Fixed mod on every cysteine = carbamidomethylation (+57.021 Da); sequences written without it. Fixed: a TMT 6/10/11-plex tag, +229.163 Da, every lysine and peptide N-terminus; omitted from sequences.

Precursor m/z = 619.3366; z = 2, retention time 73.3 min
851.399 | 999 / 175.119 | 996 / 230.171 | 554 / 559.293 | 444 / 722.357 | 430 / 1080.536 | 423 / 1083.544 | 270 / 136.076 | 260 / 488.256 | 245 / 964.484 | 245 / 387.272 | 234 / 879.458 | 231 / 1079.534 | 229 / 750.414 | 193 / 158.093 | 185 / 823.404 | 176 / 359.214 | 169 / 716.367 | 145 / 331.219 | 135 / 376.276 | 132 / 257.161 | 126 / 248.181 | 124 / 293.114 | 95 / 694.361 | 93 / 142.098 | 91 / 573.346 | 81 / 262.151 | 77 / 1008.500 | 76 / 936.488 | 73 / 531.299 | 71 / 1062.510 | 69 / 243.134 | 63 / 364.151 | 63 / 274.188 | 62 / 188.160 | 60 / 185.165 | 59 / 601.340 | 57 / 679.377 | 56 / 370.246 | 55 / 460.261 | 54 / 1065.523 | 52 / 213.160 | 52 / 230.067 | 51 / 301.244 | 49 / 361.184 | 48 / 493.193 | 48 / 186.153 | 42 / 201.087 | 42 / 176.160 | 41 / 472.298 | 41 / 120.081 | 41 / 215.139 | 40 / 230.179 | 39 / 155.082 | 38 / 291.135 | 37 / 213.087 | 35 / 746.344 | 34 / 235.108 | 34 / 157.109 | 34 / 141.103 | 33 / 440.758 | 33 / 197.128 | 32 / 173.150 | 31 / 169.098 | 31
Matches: {"EEAYELVR": "confident, 99%"}
Elemental formula: C52[13C]4H89N12[15N]O18
Theoretical neutral mass: 1236.6553 Da
Explained intensity: 72%
Bonds covered: 7 of 7
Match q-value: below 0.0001
From protein: N-alpha-acetyltransferase 15, NatA auxiliary subunit (Naa15, Q80UM3)
What each peak is: 175.119 (y1 +R); 274.188 (y2 +V); 387.272 (y3 +L); 679.377 (y5 +YE); 750.414 (y6 +A); 879.458 (y7 +E); 359.214 (b1 +E); 488.256 (b2 +E); 559.293 (b3 +A); 722.357 (b4 +Y); 851.399 (b5 +E); 964.484 (b6 +L); 157.109 (y1-H2O); 158.093 (y1-NH3); 257.161 (y2-NH3); 370.246 (y3-NH3); 331.219 (a1); 460.261 (a2); 531.299 (a3); 694.361 (a4); 823.404 (a5); 936.488 (a6); 185.165 (int LV-CO); 201.087 (int EA); 213.160 (int LV); 215.139 (int EL-CO); 235.108 (int AY); 243.134 (int EL); 293.114 (int YE); 364.151 (int EAY); 493.193 (int EAYE); 136.076 (Imm-Y); 230.171 (cleaved tag)

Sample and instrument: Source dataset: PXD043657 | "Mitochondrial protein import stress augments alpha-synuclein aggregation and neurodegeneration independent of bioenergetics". Taxon: Mus musculus. Sample conditions: material: spinal cord, Triton X-100 insoluble fraction; extract: 0.5% Triton X-100 insoluble fraction. Proteins were subjected to digestion with trypsin. The measurements were made on Orbitrap Fusion Lumos.